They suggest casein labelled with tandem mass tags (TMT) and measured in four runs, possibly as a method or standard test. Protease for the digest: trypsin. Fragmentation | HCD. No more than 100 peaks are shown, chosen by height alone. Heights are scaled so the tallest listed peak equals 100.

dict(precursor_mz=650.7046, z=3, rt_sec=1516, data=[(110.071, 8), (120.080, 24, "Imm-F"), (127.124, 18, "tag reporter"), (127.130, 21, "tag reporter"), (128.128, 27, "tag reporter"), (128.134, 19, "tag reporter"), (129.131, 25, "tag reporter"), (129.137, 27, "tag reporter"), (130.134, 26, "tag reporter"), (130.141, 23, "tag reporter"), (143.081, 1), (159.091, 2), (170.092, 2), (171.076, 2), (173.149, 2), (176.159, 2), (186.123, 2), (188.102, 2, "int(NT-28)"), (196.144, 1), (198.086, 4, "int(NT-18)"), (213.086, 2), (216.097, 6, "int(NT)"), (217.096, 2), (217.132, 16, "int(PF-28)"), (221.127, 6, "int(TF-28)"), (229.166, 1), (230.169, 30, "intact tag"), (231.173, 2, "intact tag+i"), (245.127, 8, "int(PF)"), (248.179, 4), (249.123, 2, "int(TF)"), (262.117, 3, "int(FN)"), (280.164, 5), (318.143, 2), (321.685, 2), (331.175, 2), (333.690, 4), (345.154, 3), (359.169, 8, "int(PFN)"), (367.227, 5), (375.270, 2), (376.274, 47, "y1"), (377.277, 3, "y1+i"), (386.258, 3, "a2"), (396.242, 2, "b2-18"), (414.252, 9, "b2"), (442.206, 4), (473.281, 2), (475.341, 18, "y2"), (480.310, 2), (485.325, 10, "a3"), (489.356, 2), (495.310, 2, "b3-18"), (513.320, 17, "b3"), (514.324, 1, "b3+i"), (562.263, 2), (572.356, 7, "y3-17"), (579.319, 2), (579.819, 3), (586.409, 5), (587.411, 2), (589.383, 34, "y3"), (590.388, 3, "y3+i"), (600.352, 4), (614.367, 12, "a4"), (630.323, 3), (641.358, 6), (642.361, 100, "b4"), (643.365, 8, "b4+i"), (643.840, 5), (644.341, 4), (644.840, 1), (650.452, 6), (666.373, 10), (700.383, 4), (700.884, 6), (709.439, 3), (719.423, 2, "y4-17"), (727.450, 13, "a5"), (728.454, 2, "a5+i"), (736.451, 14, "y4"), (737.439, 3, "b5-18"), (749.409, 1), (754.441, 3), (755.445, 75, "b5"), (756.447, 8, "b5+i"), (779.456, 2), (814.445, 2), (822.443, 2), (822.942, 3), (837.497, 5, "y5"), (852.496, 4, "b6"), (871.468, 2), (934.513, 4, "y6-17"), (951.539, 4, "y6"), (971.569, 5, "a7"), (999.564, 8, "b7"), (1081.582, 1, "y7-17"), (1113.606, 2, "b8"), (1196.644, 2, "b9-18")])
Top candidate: (+229.16)-PSVELPFNTFNVK(+229.16), probability 0.99
Formula: C86[13C]8H146N18[15N]2O24
Monoisotopic mass: 1949.1028 Da
Precursor mass error: -5.5 ppm
Share of listed intensity explained: 83%
Precursor neutral mass: 1949.092 Da
Residues the ladder does not order: P1-S2